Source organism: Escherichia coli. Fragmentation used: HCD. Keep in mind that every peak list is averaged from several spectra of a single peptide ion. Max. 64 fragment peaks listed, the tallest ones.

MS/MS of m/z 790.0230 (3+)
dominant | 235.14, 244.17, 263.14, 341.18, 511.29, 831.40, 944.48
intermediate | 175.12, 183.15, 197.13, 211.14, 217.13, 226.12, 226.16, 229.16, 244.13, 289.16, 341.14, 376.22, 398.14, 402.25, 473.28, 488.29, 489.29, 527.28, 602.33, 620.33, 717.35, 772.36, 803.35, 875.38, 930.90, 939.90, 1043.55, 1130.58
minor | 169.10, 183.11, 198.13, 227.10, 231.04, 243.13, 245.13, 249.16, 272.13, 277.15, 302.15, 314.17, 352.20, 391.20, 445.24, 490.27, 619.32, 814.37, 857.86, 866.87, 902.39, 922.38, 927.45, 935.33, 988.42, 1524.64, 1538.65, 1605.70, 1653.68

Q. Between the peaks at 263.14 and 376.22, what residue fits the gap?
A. Gap: 113.08 | Match: leucine or isoleucine (L/I) | Residue mass: 113.08

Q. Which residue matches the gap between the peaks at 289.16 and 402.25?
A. Measured gap 113.09 versus residue mass 113.08: a match to leucine or isoleucine (L/I).

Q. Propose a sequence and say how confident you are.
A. VYLNPQDC[+305.0682]SVINDEALNR
Conf.: confident, 99%

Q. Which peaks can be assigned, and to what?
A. y1 = 175.12 | internal PQ-28 = 198.13 | internal PQ = 226.12 | a2 = 235.14 | b2-18 = 245.13 | internal YL-28 = 249.16 | b2 = 263.14 | y2-17 = 272.13 | internal YL = 277.15 | y2 = 289.16 | internal EAL = 314.17 | internal PQD = 341.14 | b3 = 376.22 | internal YLN = 391.20 | y3 = 402.25 | y4 = 473.28 | y5 = 602.33 | y6 = 717.35 | y7-17 = 814.37 | y7 = 831.40 | y8-17 = 927.45 | y14-18^2 = 930.90 | internal PQDC[+305.0682]SV = 935.33 | y14^2 = 939.90 | y8 = 944.48 | y15-17^2 = 988.42 | y9 = 1043.55 | y10 = 1130.58 | y11 = 1538.65 | y12 = 1653.68

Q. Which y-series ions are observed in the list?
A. y1, y2, y3, y4, y5, y6, y7, y8, y9, y10, y11, y12 and y14.

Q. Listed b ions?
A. b2 and b3.

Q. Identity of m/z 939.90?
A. The signal at m/z 939.90 corresponds to y14^2, namely the last 14 residues (PQDCSVINDEALNR), charge 2+.